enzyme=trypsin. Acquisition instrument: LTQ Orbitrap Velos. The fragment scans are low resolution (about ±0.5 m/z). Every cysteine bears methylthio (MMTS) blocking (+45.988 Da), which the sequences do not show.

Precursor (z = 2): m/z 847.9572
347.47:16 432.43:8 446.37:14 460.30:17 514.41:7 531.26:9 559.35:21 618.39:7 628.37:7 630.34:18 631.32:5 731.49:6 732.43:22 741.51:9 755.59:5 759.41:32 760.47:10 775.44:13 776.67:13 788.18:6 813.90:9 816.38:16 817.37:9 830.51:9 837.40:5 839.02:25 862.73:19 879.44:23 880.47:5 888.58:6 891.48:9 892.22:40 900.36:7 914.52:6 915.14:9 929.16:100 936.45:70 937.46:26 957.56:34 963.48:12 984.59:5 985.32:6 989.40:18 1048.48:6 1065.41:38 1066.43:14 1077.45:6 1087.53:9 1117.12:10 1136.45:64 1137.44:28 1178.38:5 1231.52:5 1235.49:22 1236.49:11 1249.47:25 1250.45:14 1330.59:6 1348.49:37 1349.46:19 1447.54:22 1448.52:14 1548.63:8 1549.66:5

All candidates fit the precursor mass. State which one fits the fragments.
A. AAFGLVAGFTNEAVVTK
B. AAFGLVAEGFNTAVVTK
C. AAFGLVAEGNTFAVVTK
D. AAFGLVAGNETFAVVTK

It's B: AAFGLVAEGFNTAVVTK. A count of matched b and y ions gives 16 for A, 22 for B, 19 for C and 15 for D.

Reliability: confident
Labelled peaks: 446.37 = y4+, 460.30 = b5+, 531.26 = a6+, 559.35 = b6+, 618.39 = y6+, 630.34 = b7+, 631.32 = b7+ isotope, 731.49 = a8+, 732.43 = y7+, 759.41 = b8+, 760.47 = b8+ isotope, 816.38 = b9+, 817.37 = b9+ isotope, 839.02 = precursor-H2O++, 879.44 = y8+, 880.47 = y8+ isotope, 936.45 = y9+, 937.46 = y9+ isotope, 963.48 = b10+, 1048.48 = y10-NH3+, 1065.41 = y10+, 1066.43 = y10+ isotope, 1077.45 = b11+, 1136.45 = y11+, 1137.44 = y11+ isotope, 1178.38 = b12+, 1231.52 = b13-H2O+, 1235.49 = y12+, 1236.49 = y12+ isotope, 1249.47 = b13+, 1250.45 = b13+ isotope, 1348.49 = b14+ or y13+, 1447.54 = b15+, 1448.52 = b15+ isotope, 1548.63 = b16+, 1549.66 = b16+ isotope